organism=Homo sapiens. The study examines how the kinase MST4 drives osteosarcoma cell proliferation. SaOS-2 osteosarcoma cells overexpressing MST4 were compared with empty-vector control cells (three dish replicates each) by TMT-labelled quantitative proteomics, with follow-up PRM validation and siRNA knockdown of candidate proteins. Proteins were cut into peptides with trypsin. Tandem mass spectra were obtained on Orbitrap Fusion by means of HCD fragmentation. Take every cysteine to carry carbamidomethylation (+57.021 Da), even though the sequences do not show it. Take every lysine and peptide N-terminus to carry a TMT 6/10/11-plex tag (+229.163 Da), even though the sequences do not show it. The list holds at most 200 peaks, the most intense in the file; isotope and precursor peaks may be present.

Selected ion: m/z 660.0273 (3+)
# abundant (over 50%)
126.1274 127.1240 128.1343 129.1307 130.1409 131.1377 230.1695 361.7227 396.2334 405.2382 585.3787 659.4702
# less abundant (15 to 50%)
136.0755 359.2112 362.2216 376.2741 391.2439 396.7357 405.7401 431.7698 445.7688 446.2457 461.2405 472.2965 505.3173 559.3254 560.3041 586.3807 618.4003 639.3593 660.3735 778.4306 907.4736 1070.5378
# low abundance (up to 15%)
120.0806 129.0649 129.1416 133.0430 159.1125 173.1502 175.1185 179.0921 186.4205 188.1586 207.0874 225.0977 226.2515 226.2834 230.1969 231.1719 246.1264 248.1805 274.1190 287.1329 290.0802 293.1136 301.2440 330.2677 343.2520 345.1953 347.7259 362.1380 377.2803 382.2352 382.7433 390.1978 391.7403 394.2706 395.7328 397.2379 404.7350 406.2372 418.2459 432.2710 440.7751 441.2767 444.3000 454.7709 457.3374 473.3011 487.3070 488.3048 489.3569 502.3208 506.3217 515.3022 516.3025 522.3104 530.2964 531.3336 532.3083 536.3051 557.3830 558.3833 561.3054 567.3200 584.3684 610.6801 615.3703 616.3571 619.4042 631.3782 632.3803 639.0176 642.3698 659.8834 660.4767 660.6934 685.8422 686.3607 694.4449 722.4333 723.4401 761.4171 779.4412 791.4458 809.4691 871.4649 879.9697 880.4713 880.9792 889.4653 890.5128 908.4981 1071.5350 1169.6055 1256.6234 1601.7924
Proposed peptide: EILHSVYECIEK (almost certain, 99%)
Precursor mass error: -2.3 ppm; Bonds covered: 11 of 11; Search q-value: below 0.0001; Observed mass: 1977.060 Da; Order not shown by the fragments: none
Annotated peaks: 126.13 [tag reporter]; 127.12 [tag reporter]; 128.13 [tag reporter]; 129.13 [tag reporter]; 129.14 [tag reporter]; 130.14 [tag reporter]; 131.14 [tag reporter]; 133.04 [Imm-C(cam)]; 136.08 [Imm-Y]; 207.09 [int(HS-H2O)]; 225.10 [int(HS)]; 230.17 [cleaved tag]; 231.17 [cleaved tag isotope]; 246.13 [int(CI-CO)]; 274.12 [int(CI)]; 290.08 [int(EC)]; 293.11 [int(YE)]; 359.21 [b1]; 361.72 [b4++]; 362.22 [b4++ isotope]; 376.27 [y1]; 377.28 [y1 isotope]; 396.23 [b5-H2O++]; 396.74 [b5-H2O++ isotope]; 397.24 [b5-H2O++ 2nd isotope]; 405.24 [b5++]; 405.74 [b5++ isotope]; 444.30 [a2]; 445.77 [b6-H2O++]; 454.77 [b6++]; 472.30 [b2]; 473.30 [b2 isotope]; 487.31 [y2-H2O]; 505.32 [y2]; 506.32 [y2 isotope]; 536.31 [b7++]; 557.38 [a3]; 585.38 [b3]; 586.38 [b3 isotope]; 618.40 [y3]; 619.40 [y3 isotope]; 694.44 [a4]; 722.43 [b4]; 723.44 [b4 isotope]; 778.43 [y4]; 809.47 [b5]; 889.47 [y5-H2O]; 907.47 [y5]; 1070.54 [y6]; 1071.54 [y6 isotope]; 1169.61 [y7]